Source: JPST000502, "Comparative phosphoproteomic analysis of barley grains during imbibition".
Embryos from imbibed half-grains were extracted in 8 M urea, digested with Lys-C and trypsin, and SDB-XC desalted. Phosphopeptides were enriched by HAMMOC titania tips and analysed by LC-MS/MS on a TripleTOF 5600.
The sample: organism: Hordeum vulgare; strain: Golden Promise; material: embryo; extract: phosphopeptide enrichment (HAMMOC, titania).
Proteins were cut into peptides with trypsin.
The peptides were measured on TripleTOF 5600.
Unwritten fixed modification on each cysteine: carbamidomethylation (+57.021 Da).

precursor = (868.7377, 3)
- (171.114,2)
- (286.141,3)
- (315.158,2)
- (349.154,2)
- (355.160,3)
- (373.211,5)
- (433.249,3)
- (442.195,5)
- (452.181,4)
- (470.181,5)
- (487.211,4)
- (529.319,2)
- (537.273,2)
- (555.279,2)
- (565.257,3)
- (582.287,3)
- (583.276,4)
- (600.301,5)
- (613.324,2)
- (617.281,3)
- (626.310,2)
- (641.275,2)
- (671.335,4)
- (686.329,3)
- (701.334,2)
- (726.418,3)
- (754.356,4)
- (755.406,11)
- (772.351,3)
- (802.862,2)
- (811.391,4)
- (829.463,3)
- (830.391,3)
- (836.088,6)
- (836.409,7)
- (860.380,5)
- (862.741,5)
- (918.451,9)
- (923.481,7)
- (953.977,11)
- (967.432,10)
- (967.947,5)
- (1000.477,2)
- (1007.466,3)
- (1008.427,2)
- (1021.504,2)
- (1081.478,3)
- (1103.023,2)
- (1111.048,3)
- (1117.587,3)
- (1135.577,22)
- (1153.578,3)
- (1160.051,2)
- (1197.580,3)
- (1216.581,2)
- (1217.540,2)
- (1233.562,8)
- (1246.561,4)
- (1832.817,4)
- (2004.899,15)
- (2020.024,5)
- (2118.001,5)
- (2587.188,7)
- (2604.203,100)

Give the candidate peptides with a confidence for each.
LGDNSLATLDFSHPDVS[Phospho]PERPEK [99%]

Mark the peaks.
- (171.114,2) [b2]
- (286.141,3) [b3]
- (315.158,2) [unassigned]
- (349.154,2) [unassigned]
- (355.160,3) [unassigned]
- (373.211,5) [y3]
- (433.249,3) [unassigned]
- (442.195,5) [unassigned]
- (452.181,4) [unassigned]
- (470.181,5) [b5-17]
- (487.211,4) [b5]
- (529.319,2) [y4]
- (537.273,2) [unassigned]
- (555.279,2) [unassigned]
- (565.257,3) [unassigned]
- (582.287,3) [b6-18]
- (583.276,4) [b6-17]
- (600.301,5) [b6]
- (613.324,2) [unassigned]
- (617.281,3) [y10^2]
- (626.310,2) [unassigned]
- (641.275,2) [unassigned]
- (671.335,4) [b7]
- (686.329,3) [b13^2]
- (701.334,2) [unassigned]
- (726.418,3) [unassigned]
- (754.356,4) [unassigned]
- (755.406,11) [y6]
- (772.351,3) [unassigned]
- (802.862,2) [y13^2]
- (811.391,4) [y14-98^2]
- (829.463,3) [unassigned]
- (830.391,3) [unassigned]
- (836.088,6) [parent-98^3]
- (836.409,7) [unassigned]
- (860.380,5) [y14^2]
- (862.741,5) [parent-18^3]
- (918.451,9) [y16-98^2]
- (923.481,7) [y8-98]
- (953.977,11) [y17-98^2]
- (967.432,10) [y16^2]
- (967.947,5) [unassigned]
- (1000.477,2) [b10]
- (1007.466,3) [unassigned]
- (1008.427,2) [unassigned]
- (1021.504,2) [unassigned]
- (1081.478,3) [unassigned]
- (1103.023,2) [y19^2]
- (1111.048,3) [y20-98^2]
- (1117.587,3) [unassigned]
- (1135.577,22) [y10-98]
- (1153.578,3) [unassigned]
- (1160.051,2) [y20^2]
- (1197.580,3) [unassigned]
- (1216.581,2) [b12-18]
- (1217.540,2) [y21^2]
- (1233.562,8) [y10]
- (1246.561,4) [unassigned]
- (1832.817,4) [y15]
- (2004.899,15) [y17]
- (2020.024,5) [y18-98]
- (2118.001,5) [y18]
- (2587.188,7) [unassigned]
- (2604.203,100) [parent]

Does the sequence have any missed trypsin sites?
No missed cleavages.

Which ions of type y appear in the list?
y3, y4, y6, y10, y13, y14, y15, y16, y17, y18, y19, y20 and y21.

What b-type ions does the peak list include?
b2, b3, b5, b6, b7, b10 and b13.

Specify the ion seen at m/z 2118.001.
The identity of the m/z 2118.001 peak is y18: the last 18 residues (LATLDFSHPDVSPERPEK), charge 1+.